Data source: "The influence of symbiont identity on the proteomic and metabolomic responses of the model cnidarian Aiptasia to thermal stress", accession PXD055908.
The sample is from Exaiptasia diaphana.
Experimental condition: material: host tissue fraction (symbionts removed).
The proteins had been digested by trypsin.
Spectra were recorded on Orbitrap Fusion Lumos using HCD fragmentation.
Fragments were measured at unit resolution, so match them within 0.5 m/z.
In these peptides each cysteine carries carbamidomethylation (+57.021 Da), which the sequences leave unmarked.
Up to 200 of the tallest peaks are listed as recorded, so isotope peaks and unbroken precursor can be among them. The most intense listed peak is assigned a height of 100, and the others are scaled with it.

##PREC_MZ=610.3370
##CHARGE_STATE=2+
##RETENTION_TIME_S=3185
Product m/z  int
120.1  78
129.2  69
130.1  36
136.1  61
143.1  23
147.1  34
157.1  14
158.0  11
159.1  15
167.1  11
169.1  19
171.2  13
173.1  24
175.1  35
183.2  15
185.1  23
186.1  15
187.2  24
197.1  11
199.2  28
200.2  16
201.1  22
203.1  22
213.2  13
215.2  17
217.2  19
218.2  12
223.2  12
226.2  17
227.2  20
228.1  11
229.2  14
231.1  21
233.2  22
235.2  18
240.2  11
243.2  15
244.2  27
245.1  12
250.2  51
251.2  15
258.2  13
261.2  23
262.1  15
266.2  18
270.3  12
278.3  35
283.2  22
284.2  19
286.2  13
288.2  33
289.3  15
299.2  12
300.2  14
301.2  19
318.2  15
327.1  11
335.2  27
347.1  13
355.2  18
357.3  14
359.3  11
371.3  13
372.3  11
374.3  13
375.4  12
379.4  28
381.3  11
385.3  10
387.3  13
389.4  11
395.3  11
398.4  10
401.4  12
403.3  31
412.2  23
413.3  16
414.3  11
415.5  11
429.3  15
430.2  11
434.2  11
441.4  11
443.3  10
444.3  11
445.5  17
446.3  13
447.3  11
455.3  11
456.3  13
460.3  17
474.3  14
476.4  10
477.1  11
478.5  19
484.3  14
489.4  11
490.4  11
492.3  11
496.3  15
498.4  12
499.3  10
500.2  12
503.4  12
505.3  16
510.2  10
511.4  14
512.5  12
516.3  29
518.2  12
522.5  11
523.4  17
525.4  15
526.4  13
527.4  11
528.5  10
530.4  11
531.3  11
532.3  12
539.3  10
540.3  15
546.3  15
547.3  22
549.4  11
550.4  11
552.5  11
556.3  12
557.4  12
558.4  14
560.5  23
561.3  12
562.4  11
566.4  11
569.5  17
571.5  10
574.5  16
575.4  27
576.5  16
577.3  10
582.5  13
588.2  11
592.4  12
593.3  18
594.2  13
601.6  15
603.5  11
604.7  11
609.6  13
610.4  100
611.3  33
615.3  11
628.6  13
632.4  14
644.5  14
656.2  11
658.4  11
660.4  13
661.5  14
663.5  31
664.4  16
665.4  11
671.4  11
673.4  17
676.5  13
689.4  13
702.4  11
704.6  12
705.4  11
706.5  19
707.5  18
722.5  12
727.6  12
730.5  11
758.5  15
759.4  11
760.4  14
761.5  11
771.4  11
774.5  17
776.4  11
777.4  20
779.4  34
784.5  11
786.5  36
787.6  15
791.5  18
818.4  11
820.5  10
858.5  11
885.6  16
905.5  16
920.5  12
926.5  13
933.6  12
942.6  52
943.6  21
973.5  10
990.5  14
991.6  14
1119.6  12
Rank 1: NYGVLIDALNK
Conf.: confident
Other contenders: none
Modified residues: none | Chemical formula: C55H90N14O17 | Theoretical neutral mass: 1218.6608 Da | Precursor mass error: -1.1 ppm | Cleavages seen: 7 of 10 | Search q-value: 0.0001 | Neutral mass: 1218.659 Da | Residues whose order the peaks leave open: N1-Y2, D7-A8, L9-N10
Annotation: 129.2 is y1-H2O, 136.1 is immonium Y, 147.1 is y1, 243.2 is y2-H2O, 250.2 is a2, 261.2 is b2-NH3 or y2, 278.3 is b2, 318.2 is b3-NH3, 335.2 is b3, 374.3 is y3, 434.2 is b4, 547.3 is b5, 560.5 is y5, 561.3 is y5 M+1, 601.6 is parent-H2O++, 660.4 is b6, 673.4 is y6, 758.5 is b7-NH3, 786.5 is y7, 787.6 is y7 M+1, 885.6 is y8, 942.6 is y9, 943.6 is y9 M+1